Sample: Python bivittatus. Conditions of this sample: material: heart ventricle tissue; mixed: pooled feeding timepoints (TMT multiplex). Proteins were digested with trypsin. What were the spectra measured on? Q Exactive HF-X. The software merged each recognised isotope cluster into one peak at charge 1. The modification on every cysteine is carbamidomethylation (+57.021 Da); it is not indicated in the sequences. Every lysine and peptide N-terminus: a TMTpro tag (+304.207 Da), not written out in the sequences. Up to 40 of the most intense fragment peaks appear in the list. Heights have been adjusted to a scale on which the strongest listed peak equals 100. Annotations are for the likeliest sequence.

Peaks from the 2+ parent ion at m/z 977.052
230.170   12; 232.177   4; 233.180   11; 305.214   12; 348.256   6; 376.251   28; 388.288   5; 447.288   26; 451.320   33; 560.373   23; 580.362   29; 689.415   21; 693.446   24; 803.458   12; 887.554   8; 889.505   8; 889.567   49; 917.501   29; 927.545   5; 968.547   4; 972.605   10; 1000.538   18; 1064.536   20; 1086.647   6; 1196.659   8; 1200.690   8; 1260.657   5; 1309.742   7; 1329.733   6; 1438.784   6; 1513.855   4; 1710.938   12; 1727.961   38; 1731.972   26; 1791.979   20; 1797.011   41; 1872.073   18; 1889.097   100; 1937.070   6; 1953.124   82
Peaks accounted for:
305.21 → tag ion
348.26 → a1+
376.25 → b1+
447.29 → b2+
451.32 → y1+
560.37 → b3+
580.36 → y2+
689.42 → b4+
693.45 → y3+
803.46 → b5+
889.51 → a6+
889.57 → y5+
917.50 → b6+
968.55 → precursor-NH3++
972.61 → y6-CH4SO+
1000.54 → b7-CH4SO+
1064.54 → b7+
1086.65 → y7-CH4SO+
1196.66 → b9-CH4SO+
1200.69 → y8-CH4SO+
1260.66 → b9+
1309.74 → b10-CH4SO+
1329.73 → y9-CH4SO+
1438.78 → b11-CH4SO+
1513.86 → y11-CH4SO+
Peptide candidates:
1. AALENNM(ox)PVIEK (almost certain)
Mods: oxidation on M7; Theoretical neutral mass: 1952.0898 Da; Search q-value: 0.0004; Protein: Ankyrin repeat domain-containing protein 1 (ANKRD1, A0A9F2MYA0); Position in protein: 127-138; Neutral mass: 1952.089 Da; Residues whose order the peaks leave open: P8-V9